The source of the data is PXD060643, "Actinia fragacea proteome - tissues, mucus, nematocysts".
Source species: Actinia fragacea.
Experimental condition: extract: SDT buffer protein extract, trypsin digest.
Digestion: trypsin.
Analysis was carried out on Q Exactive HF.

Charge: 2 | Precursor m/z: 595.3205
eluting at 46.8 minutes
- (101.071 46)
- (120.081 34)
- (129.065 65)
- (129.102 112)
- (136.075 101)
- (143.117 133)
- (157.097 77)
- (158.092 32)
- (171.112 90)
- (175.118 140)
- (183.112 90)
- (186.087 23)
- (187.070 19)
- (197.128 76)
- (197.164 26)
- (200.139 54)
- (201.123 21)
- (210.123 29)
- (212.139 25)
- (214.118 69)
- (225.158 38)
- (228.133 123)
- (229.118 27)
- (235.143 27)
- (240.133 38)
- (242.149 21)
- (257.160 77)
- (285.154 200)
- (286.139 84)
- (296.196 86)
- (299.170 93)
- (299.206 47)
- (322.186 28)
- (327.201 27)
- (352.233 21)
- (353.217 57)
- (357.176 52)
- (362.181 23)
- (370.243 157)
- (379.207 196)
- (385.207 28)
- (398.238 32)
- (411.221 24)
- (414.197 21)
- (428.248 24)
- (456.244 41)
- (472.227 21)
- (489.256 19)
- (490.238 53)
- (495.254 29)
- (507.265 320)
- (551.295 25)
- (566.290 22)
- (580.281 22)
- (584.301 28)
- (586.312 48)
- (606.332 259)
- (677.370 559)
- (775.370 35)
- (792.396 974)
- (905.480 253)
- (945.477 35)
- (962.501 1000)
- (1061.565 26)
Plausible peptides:
* AGVGLDAVQGFR	99%
Modifications: none; Error: +1.1 ppm; Intensity explained: 88%; Bonds covered: 10 of 11; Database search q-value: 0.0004; Observed mass: 1188.626 Da; Order not shown by the fragments: A1-G2
Peak assignments: a2 = 101.071 | imm(F) = 120.081 | b2 = 129.065 | GV-CO internal = 129.102 | GL-CO internal = 143.117 | GV internal = 157.097 | y1-NH3 = 158.092 | GL internal = 171.112 | y1 = 175.118 | QG internal = 186.087 | DA internal = 187.070 | a3 = 200.139 | LD-CO internal = 201.123 | b3-H2O = 210.123 | GVG internal = 214.118 | b3 = 228.133 | LD internal = 229.118 | a4 = 257.160 | b4 = 285.154 | GLD internal = 286.139 | AVQ internal = 299.170 | y2 = 322.186 | GVGL internal = 327.201 | GLDA internal = 357.176 | y3-NH3 = 362.181 | a5 = 370.243 | y3 = 379.207 | VGLD internal = 385.207 | b5 = 398.238 | DAVQ internal = 414.197 | y4-H2O = 489.256 | y4-NH3 = 490.238 | b6-H2O = 495.254 | y4 = 507.265 | b7-H2O = 566.290 | b7 = 584.301 | p-H2O 2+ = 586.312 | y5 = 606.332 | y6 = 677.370 | y7-NH3 = 775.370 | y7 = 792.396 | y8 = 905.480 | y9-NH3 = 945.477 | y9 = 962.501 | y10 = 1061.565